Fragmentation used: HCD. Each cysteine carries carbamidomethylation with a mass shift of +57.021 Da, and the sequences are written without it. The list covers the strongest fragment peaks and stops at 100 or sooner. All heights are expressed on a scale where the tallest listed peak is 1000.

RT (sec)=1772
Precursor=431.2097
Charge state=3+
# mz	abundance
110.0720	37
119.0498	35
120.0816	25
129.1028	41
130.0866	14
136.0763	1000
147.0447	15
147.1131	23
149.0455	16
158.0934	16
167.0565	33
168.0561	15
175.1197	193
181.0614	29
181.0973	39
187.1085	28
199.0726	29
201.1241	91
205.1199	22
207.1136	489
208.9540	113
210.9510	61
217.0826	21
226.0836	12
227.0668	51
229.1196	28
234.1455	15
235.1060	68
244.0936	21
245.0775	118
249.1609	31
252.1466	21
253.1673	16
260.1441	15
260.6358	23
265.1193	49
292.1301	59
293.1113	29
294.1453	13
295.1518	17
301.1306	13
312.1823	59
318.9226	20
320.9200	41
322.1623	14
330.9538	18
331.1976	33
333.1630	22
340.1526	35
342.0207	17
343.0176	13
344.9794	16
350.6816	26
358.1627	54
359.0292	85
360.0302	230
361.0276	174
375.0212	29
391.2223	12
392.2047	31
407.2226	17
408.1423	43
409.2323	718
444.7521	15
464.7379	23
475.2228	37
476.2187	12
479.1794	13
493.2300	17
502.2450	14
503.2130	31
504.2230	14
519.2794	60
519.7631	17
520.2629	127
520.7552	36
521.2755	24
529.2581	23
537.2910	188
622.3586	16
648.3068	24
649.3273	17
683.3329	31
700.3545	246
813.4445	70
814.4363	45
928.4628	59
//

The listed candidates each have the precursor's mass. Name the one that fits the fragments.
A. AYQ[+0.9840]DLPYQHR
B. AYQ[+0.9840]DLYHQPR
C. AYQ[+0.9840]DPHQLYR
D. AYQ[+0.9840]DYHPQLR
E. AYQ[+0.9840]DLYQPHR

Answer: E

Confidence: 99%
Assigned peaks: 110.0720 imm H | 136.0763 imm Y | 158.0934 y1-17 | 175.1197 y1 | 201.1241 internal DL-28 | 205.1199 y3(2+) | 207.1136 a2 | 217.0826 internal Q[+0.9840]D-28 | 229.1196 internal DL | 235.1060 b2 | 245.0775 internal Q[+0.9840]D | 260.6358 y4-17(2+) | 292.1301 internal YQ | 295.1518 y2-17 | 312.1823 y2 | 350.6816 y5(2+) | 358.1627 internal Q[+0.9840]DL | 391.2223 y3-18 | 392.2047 y3-17 | 407.2226 y6(2+) | 408.1423 internal YQ[+0.9840]D | 409.2323 y3 | 464.7379 y7(2+) | 479.1794 b4 | 519.2794 y4-18 | 520.2629 y4-17 | 529.2581 y8(2+) | 537.2910 y4 | 683.3329 y5-17 | 700.3545 y5 | 813.4445 y6 | 928.4628 y7